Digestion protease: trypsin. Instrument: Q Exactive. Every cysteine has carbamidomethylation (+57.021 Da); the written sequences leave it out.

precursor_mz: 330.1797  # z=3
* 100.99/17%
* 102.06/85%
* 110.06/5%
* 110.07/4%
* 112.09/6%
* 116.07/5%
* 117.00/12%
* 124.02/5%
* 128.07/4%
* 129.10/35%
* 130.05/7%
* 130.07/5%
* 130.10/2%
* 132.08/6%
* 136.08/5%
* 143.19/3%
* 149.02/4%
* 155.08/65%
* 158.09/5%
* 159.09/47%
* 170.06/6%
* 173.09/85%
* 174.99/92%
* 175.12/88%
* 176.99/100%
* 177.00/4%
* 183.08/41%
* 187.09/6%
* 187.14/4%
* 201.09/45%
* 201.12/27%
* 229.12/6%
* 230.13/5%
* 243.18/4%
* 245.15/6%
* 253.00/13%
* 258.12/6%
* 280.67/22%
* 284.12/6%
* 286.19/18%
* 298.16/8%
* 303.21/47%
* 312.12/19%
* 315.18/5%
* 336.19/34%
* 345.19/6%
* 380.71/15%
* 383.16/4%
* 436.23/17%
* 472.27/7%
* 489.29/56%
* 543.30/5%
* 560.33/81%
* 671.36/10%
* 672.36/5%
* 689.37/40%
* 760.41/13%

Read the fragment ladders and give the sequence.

Precursor m/z 330.1797 at 3+ works out to 987.517 Da neutral mass.

Reading the y ions from the C-terminus, with water plus a proton (19.018) as the start:
y1 175.12: +156.10 = R
y2 303.21: +128.09 = K
y3 489.29: +186.08 = W
y4 560.33: +71.04 = A
y5 689.37: +129.04 = E
y6 760.41: +71.04 = A
From the final y ion to the full peptide (MH+): 228.11 = possibly D + L/I, or E + V

What the steps support is {228.11}AEAWKR; they leave the rest open.

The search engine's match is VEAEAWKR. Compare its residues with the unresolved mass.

228.11 = VE (calculated 228.111)
Calculated mass 987.514 Da; observed 987.517 Da.

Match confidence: confident
Explained peaks: {"immonium E": 102.06, "immonium R-NH3": 112.09, "y1-NH3": 158.09, "immonium W": 159.09, "internal EA-CO": 173.09, "y1": 175.12, "internal EA-H2O": 183.08, "internal EA": 201.09, "a2": 201.12, "b2": 229.12, "internal AW-CO": 230.13, "y3++": 245.15, "internal AW": 258.12, "y4++": 280.67, "y2-NH3": 286.19, "y2": 303.21, "internal WK": 315.18, "y5-H2O++": 336.19, "y5++": 345.19, "y6++": 380.71, "y7-H2O++": 436.23, "y3-NH3": 472.27, "y3": 489.29, "y4-NH3": 543.30, "y4": 560.33, "y5-H2O": 671.36, "y5": 689.37, "y6": 760.41}